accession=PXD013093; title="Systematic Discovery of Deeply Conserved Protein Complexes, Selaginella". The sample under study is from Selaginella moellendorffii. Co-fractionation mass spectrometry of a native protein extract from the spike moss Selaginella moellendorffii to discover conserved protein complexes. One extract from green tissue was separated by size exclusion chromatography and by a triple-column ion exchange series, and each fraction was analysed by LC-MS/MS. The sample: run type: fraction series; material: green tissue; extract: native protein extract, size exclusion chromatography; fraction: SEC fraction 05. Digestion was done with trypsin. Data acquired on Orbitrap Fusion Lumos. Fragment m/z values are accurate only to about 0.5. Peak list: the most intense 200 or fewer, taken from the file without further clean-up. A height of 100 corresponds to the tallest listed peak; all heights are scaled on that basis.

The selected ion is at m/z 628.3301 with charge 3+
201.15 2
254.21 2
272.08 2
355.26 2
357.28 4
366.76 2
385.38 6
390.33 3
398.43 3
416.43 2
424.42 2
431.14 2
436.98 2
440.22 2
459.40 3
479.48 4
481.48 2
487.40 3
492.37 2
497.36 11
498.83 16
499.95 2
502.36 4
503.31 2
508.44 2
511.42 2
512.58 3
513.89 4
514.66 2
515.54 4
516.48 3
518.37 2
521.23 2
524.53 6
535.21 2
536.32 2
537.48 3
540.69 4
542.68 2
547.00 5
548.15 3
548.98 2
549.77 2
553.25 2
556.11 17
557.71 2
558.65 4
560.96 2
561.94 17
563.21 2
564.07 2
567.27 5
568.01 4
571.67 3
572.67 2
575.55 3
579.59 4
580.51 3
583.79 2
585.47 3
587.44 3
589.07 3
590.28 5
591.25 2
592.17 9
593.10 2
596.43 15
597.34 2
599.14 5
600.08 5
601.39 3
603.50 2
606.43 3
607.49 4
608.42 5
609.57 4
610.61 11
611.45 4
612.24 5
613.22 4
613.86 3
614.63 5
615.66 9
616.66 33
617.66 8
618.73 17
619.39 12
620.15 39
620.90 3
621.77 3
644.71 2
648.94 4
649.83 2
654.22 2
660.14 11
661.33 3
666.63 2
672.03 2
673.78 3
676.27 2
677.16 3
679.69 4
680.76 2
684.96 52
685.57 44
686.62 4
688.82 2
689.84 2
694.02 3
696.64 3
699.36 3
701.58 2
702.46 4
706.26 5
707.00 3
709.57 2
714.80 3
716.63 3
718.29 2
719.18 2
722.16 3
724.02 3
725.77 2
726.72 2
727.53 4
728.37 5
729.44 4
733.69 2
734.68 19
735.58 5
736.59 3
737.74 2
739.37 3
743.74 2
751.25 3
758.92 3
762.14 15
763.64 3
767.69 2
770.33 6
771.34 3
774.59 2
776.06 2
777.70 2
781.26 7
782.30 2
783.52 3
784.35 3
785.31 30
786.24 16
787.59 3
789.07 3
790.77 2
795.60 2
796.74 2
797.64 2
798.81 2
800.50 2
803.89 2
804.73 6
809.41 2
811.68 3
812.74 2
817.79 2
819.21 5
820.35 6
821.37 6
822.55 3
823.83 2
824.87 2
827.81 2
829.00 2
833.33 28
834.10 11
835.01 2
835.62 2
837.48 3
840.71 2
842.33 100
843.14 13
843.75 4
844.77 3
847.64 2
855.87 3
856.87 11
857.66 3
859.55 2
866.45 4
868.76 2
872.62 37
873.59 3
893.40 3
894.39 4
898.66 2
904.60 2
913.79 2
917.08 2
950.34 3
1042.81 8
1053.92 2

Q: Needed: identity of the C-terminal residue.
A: The residue is arginine (R).

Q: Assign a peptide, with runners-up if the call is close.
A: SLNTVWAQHLSDDLKR 85%

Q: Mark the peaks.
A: 592.17: y10++, 684.96: y11++, 785.31: y13++, 842.33: y14++, 561.94: y14+++, 619.39: b11++, 497.36: b5-H2O, 610.61: b11-H2O++, 734.68: y12++ or b13++

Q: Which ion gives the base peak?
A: What appears at m/z 842.33 is y14++, namely the last 14 residues (NTVWAQHLSDDLKR), charge 2+.

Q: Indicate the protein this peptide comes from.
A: 60S ribosomal protein L3 (SELMODRAFT_267945, D8RYD9), residues 101 to 116; number of other genes with the same peptide: 1.